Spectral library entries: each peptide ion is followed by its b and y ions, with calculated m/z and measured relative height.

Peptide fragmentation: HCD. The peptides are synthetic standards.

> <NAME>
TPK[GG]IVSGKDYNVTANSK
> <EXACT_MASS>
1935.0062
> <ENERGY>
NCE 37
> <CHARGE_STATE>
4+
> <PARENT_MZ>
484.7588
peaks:
147.113 23 <y1>
199.108 16 <b2>
221.126 3 <b3++>
234.145 43 <y2>
260.640 3 <y5++>
327.203 6 <b5++>
348.188 38 <y3>
419.225 59 <y4>
441.246 34 <b3>
520.273 100 <y5>
520.790 6 <b9++>
554.330 32 <b4>
570.288 5 <y10++>
598.799 3 <y11++>
602.322 9 <b10++>
619.341 15 <y6>
642.315 9 <y12++>
653.398 12 <b5>
659.344 4 <b11++>
691.849 2 <y13++>
733.384 9 <y7>
740.430 4 <b6>
797.452 3 <b7>
896.447 8 <y8>
1011.474 9 <y9>

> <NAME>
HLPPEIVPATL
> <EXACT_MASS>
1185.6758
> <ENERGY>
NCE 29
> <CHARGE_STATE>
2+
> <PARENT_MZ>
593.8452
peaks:
132.102 13 <y1>
233.150 34 <y2>
251.150 18 <b2>
344.195 12 <b6++>
393.729 7 <b7++>
401.239 86 <y4>
500.308 4 <y5>
574.298 7 <b5>
687.382 19 <b6>
786.451 100 <b7>
954.541 17 <b9>
1055.588 7 <b10>

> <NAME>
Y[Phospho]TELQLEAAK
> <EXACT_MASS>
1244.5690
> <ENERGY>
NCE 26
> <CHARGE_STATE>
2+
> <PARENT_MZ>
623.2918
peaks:
147.113 18 <y1>
218.150 19 <y2>
289.187 35 <y3>
345.085 75 <b2>
418.230 37 <y4>
474.127 29 <b3>
501.777 10 <y9++>
531.314 64 <y5>
587.211 18 <b4>
659.372 83 <y6>
715.270 12 <b5>
772.456 91 <y7>
828.354 8 <b6>
901.499 100 <y8>
957.396 5 <b7>
1002.547 12 <y9>
1028.434 4 <b8>
1099.471 3 <b9>

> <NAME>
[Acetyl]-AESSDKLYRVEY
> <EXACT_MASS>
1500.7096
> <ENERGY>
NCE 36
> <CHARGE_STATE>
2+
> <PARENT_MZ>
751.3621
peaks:
182.081 14 <y1>
243.098 43 <b2>
330.130 25 <b3>
410.192 5 <y3>
417.162 3 <b4>
485.771 13 <y7++>
543.285 6 <y8++>
546.770 22 <b9++>
566.293 42 <y4>
586.801 8 <y9++>
596.304 5 <b10++>
630.317 15 <y10++>
660.825 15 <b11++>
694.838 7 <y11++>
729.357 85 <y5>
773.368 8 <b7>
842.441 100 <y6>
970.536 68 <y7>
1085.563 38 <y8>
1092.532 5 <b9>
1172.595 47 <y9>
1259.627 29 <y10>
1388.669 5 <y11>

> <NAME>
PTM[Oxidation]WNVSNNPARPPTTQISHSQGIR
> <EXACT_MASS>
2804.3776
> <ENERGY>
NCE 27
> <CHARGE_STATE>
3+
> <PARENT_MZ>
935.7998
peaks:
175.119 10 <y1>
199.108 12 <b2>
346.143 27 <b3>
532.222 17 <b4>
646.265 12 <b5>
692.825 20 <b12++>
711.378 24 <y13++>
745.334 12 <b6>
784.406 7 <y7>
789.429 17 <y14++>
873.474 68 <y16++>
987.517 15 <y18++>
1031.033 100 <y19++>
1060.452 10 <b9>
1080.567 54 <y20++>
1137.589 44 <y21++>
1230.628 32 <y22++>
1421.750 22 <y13>

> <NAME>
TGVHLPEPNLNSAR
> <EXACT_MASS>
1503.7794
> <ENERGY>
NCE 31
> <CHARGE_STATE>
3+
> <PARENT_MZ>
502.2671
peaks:
159.076 4 <b2>
175.119 12 <y1>
246.156 8 <y2>
280.661 2 <y5++>
303.174 7 <b6++>
333.188 37 <y3>
367.695 8 <b7++>
386.209 43 <y7++>
395.204 25 <b4>
416.222 15 <b8++>
447.231 100 <y4>
450.730 4 <y8++>
473.243 7 <b9++>
508.288 77 <b5>
529.785 4 <b10++>
555.799 2 <y10++>
560.315 57 <y5>
605.341 9 <b6>
674.358 39 <y6>
734.383 67 <b7>
771.411 37 <y7>
831.436 2 <b8>
945.479 26 <b9>
997.506 3 <y9>

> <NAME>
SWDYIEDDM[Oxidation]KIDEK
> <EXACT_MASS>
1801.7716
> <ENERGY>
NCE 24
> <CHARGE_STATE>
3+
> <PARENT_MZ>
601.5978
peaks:
147.113 1 <y1>
274.119 27 <b2>
276.155 8 <y2>
389.146 9 <b3>
390.202 1 <y6++>
391.182 2 <y3>
505.229 2 <y8++>
552.209 2 <b4>
569.750 6 <y9++>
626.292 13 <y10++>
707.824 18 <y11++>
765.337 100 <y12++>
779.397 1 <y6>
858.377 3 <y13++>
1009.451 2 <y8>
1138.493 3 <y9>

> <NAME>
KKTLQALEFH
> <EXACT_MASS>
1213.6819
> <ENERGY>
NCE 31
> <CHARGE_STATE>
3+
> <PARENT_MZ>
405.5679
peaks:
129.102 11 <b2++>
156.077 100 <y1>
236.168 4 <b4++>
257.197 4 <b2>
273.140 6 <y4++>
303.145 52 <y2>
358.245 1 <b3>
432.188 28 <y3>
471.329 3 <b4>
543.801 2 <y9++>
545.272 20 <y4>
599.388 2 <b5>
616.309 19 <y5>
670.425 3 <b6>

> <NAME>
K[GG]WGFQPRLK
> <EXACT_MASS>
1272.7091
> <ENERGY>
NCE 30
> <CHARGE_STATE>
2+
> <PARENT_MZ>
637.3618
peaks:
147.113 4 <y1>
260.197 2 <y2>
416.298 2 <y3>
429.224 16 <b2>
486.246 5 <b3>
507.767 3 <b7++>
513.351 33 <y4>
516.293 4 <y8++>
564.309 3 <b8++>
633.314 5 <b4>
641.409 14 <y5>
761.373 9 <b5>
788.478 11 <y6>
845.499 100 <y7>
1014.527 3 <b7>
1031.578 30 <y8>
1127.611 2 <b8>

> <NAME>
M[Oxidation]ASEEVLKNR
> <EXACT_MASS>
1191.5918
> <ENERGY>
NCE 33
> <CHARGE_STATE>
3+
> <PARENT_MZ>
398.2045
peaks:
175.119 32 <y1>
209.132 5 <y3++>
219.080 3 <b2>
265.674 13 <y4++>
289.162 41 <y2>
315.208 8 <y5++>
379.730 9 <y6++>
417.257 100 <y3>
444.251 8 <y7++>
487.767 15 <y8++>
523.285 6 <y9++>
530.341 84 <y4>
629.409 27 <y5>
758.452 23 <y6>
887.495 4 <y7>

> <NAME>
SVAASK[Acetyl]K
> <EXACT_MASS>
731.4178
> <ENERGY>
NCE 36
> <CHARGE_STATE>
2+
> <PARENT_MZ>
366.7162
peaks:
147.113 28 <y1>
187.108 78 <b2>
258.145 61 <b3>
317.218 100 <y2>
329.182 6 <b4>
404.250 94 <y3>
475.287 50 <y4>
546.325 94 <y5>

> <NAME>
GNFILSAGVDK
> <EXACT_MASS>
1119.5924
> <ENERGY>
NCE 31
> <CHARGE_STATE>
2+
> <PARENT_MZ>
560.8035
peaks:
147.113 2 <y1>
172.072 33 <b2>
262.140 8 <y2>
319.140 45 <b3>
361.208 2 <y3>
418.230 9 <y4>
432.224 8 <b4>
475.271 1 <y9++>
489.267 13 <y5>
545.308 1 <b5>
576.299 44 <y6>
689.383 100 <y7>
802.467 39 <y8>
949.535 13 <y9>